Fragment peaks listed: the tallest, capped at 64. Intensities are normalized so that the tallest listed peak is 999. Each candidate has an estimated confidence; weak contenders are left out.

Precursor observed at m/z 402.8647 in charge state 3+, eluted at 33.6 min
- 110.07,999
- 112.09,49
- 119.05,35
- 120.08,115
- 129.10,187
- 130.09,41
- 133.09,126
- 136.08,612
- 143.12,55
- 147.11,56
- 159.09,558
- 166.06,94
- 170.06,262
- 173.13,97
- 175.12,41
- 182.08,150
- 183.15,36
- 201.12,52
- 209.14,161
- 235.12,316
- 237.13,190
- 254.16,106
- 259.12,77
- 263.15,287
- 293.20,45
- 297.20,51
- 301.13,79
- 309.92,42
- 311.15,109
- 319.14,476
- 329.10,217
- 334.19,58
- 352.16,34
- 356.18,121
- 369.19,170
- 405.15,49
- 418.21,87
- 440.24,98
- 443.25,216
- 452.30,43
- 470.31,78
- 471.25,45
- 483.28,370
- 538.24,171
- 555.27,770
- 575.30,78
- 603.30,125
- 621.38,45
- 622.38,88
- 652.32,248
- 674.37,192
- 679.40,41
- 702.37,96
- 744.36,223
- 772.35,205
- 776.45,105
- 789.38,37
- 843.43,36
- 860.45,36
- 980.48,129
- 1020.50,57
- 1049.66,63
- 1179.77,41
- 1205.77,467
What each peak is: y1+ +Y (182.08); y2+ +H (319.14); y3+ +V (418.21); y8+ (1020.50); b3+ +WPR (440.24); b4+ +D (555.27); b5+ +P (652.32); b6+ +H (789.38); y2-H2O+ (301.13); b4-NH3+ (538.24); b6-NH3+ (772.35); internal-HV-CO (209.14); internal-PH (235.12); internal-HV (237.13); internal-PR (254.16); internal-PHV (334.19); internal-PRD (369.19); internal-PHVH (471.25); internal-PRDPH (603.30); internal-PRDPHV (702.37); Imm-H (110.07); Imm-R-NH3 (112.09); Imm-Y (136.08); Imm-W (159.09)
Match: WPRDPHVHY (high)
Modifications: none
Molecular formula: C57H75N17O13
Precursor mass error: -0.6 ppm
Backbone bonds with an ion: 7 of 8

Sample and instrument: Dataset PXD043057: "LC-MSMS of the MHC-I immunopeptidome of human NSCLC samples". The sample is from Homo sapiens. Note that the peptides were measured with no protease digestion. The spectra were recorded on orbitrap.